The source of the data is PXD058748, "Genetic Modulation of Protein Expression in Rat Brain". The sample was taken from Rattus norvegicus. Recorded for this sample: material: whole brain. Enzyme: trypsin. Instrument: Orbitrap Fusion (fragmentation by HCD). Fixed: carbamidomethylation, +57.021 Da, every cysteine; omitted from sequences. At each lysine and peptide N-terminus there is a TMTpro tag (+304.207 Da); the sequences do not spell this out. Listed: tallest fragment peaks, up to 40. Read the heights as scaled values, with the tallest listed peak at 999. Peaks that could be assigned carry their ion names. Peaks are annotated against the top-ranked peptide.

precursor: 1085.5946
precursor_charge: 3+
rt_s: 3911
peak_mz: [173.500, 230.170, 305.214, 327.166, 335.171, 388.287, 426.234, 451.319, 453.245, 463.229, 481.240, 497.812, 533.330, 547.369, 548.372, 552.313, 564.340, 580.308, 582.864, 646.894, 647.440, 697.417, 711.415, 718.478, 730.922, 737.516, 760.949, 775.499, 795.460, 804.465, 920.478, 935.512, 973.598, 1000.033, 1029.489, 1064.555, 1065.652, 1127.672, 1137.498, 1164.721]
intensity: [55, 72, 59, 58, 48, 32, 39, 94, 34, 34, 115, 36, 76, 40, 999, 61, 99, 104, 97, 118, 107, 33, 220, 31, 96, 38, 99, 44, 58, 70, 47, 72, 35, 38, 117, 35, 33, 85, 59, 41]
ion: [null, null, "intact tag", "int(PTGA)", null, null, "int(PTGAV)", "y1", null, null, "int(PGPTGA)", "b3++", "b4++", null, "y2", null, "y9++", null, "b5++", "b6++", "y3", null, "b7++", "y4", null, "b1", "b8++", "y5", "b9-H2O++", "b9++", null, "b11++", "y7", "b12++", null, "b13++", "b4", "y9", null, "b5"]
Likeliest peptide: KQEAVQEVSFDEEPGPTGAVPK (99%)
Elemental formula: C126[13C]21H235N29[15N]6O46 | Mass error: -1.0 ppm | Bonds covered: 17 of 21 | Source protein: non-specific serine/threonine protein kinase (Mast3, A0A8I6A5R8) | Species: Rattus norvegicus | Order not fixed by the main ion series: Q2-E3, F10-D11, P14-G15, P16-T17